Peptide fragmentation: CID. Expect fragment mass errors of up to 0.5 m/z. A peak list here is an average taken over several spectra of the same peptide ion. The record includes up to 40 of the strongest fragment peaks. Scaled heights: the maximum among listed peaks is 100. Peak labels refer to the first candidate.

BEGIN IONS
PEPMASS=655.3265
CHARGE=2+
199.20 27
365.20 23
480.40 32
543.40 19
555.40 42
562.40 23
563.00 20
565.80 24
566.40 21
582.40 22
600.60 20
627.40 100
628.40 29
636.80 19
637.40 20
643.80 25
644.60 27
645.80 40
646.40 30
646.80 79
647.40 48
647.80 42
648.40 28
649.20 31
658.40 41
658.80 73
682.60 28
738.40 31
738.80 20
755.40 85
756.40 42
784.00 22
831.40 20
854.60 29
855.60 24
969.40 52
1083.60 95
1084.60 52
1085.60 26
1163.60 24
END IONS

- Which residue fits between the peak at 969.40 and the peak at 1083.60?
  Here the gap is 114.20, a match for asparagine (N) with its residue mass of 114.04.

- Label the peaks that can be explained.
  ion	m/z
y3	365.20
y4	480.40
y5	627.40
y6	755.40
y7	854.60
y8	969.40
y9	1083.60
b5	555.40
b10	1163.60
y6-NH3	738.40
a2	199.20
parent-H2O^2	646.80
y5 isotope	628.40
y6 isotope	756.40
y9 isotope	1084.60

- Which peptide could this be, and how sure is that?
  {"IINDVQFDAM(+15.99)K": "high, 99%"}